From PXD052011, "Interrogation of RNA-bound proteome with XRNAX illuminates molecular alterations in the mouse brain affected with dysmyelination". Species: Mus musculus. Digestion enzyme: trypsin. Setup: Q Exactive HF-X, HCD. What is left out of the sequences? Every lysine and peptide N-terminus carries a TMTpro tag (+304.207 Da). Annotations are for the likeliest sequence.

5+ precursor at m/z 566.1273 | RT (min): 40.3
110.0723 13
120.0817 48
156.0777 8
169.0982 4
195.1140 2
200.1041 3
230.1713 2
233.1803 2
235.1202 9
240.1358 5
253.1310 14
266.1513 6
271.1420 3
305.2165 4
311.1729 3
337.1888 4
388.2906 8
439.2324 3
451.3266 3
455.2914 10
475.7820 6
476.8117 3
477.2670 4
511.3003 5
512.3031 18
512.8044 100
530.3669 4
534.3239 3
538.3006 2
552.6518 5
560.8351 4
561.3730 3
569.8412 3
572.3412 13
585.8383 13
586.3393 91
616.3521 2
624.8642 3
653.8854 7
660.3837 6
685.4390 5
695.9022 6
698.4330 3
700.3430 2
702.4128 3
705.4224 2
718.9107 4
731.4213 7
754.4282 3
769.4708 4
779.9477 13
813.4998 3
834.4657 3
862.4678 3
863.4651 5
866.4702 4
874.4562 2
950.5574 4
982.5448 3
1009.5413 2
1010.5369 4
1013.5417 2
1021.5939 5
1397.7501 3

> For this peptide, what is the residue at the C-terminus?
That is histidine (H).

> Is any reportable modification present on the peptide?
Nope.

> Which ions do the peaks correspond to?
imm. H: 110.0723
imm. F: 120.0817
y1: 156.0777
int PA: 169.0982
int PP: 195.1140
int AQ: 200.1041
y2-H2O: 235.1202
int PAA: 240.1358
y2: 253.1310
int PPA: 266.1513
int AAQ: 271.1420
tag ion: 305.2165
int PAAA: 311.1729
int PPAA: 337.1888
int PAAAQ: 439.2324
b3(2+): 455.2914
y5(2+): 475.7820
b2: 477.2670
y6(2+): 511.3003
b4(2+): 512.8044
int KP: 530.3669
int PAAAQV: 538.3006
y13(3+): 552.6518
y7(2+): 560.8351
int QK: 561.3730
b5(2+): 586.3393
y8-NH3(2+): 616.3521
y8(2+): 624.8642
y9(2+): 660.3837
y3: 685.4390
y10(2+): 695.9022
int HQK: 698.4330
b8(2+): 718.9107
y11(2+): 731.4213
b9(2+): 754.4282
int AHQK: 769.4708
y12(2+): 779.9477
y4: 813.4998
y5: 950.5574
y6: 1021.5939

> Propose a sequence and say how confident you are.
GDKDFPPAAAQVAHQKPH (very strong)

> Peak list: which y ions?
y1, y2, y3, y4, y5, y6, y7, y8, y9, y10, y11, y12 and y13.

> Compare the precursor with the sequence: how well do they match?
By calculation the m/z is 566.1224, which means an error of +8.6 ppm.

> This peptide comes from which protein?
Death-associated protein 1 (Dap, Q91XC8), residues 66 to 83.